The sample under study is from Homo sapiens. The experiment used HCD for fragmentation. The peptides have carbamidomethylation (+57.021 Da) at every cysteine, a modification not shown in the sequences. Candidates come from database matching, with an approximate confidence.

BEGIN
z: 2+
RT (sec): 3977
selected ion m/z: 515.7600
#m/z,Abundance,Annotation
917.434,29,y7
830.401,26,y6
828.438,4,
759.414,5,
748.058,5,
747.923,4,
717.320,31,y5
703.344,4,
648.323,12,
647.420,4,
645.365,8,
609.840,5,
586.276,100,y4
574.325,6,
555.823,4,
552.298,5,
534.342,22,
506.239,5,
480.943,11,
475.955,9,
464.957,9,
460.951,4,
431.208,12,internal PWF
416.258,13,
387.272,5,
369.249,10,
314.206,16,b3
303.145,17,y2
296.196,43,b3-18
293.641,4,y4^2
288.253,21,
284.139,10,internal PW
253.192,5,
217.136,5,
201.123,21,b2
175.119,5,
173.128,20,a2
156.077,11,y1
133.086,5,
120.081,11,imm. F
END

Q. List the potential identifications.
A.
* LSLMPWFH - 99%

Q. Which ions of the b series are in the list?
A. b2 and b3.